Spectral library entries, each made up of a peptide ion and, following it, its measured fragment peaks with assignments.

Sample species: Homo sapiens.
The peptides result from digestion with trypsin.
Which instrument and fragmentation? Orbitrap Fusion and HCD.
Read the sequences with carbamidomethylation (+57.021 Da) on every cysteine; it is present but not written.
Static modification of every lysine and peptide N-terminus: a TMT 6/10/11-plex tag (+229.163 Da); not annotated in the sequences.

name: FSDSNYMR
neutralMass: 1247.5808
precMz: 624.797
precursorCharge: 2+
mass: [104.053, 136.076, 158.092, 173.150, 173.458, 175.119, 176.160, 188.160, 230.170, 248.181, 289.133, 306.159, 349.244, 376.276, 377.238, 401.271, 447.313, 464.271, 473.329, 475.344, 505.319, 562.340, 576.391, 579.298, 588.429, 602.419, 602.920, 609.795, 615.414, 615.794, 633.377, 645.866, 666.331, 670.299, 687.350, 704.408, 715.356, 738.897, 752.378, 780.373, 785.324, 803.417, 803.921, 828.443, 837.934, 846.570, 846.938, 847.439, 872.358, 915.444, 931.544, 943.437, 1019.427, 1049.714, 1073.437, 1074.466, 1076.448, 1088.659, 1089.658, 1090.462, 1091.463, 1092.466, 1093.641, 1094.473]
h: [12, 40, 10, 7, 16, 60, 6, 8, 87, 19, 17, 7, 9, 42, 15, 8, 6, 8, 7, 14, 6, 19, 7, 76, 7, 33, 33, 6, 19, 17, 12, 7, 16, 100, 9, 7, 12, 10, 12, 84, 7, 7, 10, 8, 17, 10, 7, 9, 32, 21, 8, 52, 23, 7, 6, 21, 12, 12, 24, 29, 64, 68, 8, 75]
label: ["M immonium", "Y immonium", "y1-NH3", null, null, "y1", null, null, "whole tag", null, "y2-NH3", "y2", "a1", null, "b1", null, null, "b2", null, null, null, null, null, "b3", null, null, null, null, null, "precursor-H2O^2", null, null, "b4", "y5", null, null, null, null, "a5", "b5", "y6", null, null, null, null, null, null, null, "y7", "a6", null, "b6", null, null, null, null, null, null, null, null, null, null, null, null]
Confidence in the match: 0.99

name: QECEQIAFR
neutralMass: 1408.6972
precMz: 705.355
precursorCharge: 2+
mass: [101.071, 110.071, 120.081, 158.093, 173.149, 173.456, 175.119, 176.159, 188.159, 191.118, 230.170, 247.196, 248.180, 303.177, 305.161, 322.187, 330.234, 358.229, 376.197, 376.276, 388.675, 393.223, 397.189, 452.704, 473.327, 487.272, 489.358, 506.308, 509.247, 634.367, 647.303, 666.416, 671.761, 672.093, 672.427, 673.421, 678.096, 678.432, 695.889, 696.348, 696.841, 748.351, 763.410, 776.345, 813.865, 876.410, 904.404, 923.440, 978.985, 979.481, 980.971, 989.493, 1017.488, 1034.474, 1052.484, 1071.500, 1088.523, 1163.514, 1180.539, 1235.568, 1237.560, 1251.579, 1252.577, 1255.584]
h: [8, 12, 11, 11, 6, 26, 66, 7, 7, 6, 60, 6, 25, 5, 19, 9, 12, 26, 10, 14, 11, 12, 6, 8, 7, 27, 10, 8, 6, 21, 19, 7, 15, 22, 10, 11, 6, 5, 9, 7, 28, 6, 7, 35, 10, 9, 78, 26, 8, 14, 12, 6, 30, 6, 40, 6, 41, 6, 24, 18, 12, 48, 96, 100]
label: ["Q immonium", null, "F immonium", "y1-NH3", null, null, "y1", null, null, null, "whole tag", null, null, null, "y2-NH3", "y2", "a1", "b1", "y3-NH3", null, null, "y3", null, null, null, "b2", null, "y4", null, "y5", "b3", null, null, null, null, null, null, null, null, "precursor-H2O^2", "precursor-NH3^2", "a4", "y6", "b4", null, "a5", "b5", "y7", null, null, null, "a6", "b6", "y8-H2O", "y8", "b7-NH3", "b7", null, null, null, null, null, null, null]
Confidence in the match: 0.99